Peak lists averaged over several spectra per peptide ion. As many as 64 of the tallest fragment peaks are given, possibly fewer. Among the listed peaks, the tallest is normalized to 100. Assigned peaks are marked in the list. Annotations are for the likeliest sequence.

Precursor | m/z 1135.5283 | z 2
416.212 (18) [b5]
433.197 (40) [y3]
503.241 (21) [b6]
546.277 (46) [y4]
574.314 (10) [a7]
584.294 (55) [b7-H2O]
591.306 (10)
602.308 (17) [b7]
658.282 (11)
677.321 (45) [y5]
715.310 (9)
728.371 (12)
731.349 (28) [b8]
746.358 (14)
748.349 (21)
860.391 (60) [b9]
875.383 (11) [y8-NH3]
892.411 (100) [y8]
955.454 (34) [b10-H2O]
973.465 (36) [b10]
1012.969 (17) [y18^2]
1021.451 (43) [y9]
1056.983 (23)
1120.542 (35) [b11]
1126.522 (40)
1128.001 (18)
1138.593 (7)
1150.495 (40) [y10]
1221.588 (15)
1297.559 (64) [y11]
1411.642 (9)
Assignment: SASIGSVEELFEEGSAMLEER, 99%
Modified residues: none | Molecular formula: C95H152N24O38S | Calculated monoisotopic mass: 2269.0420 Da | Order not shown by the fragments: S1-S3, I4-G5, G14-A16, E19-R21

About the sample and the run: The sample analysed here came from Zea mays. Note that fragmentation was by CID.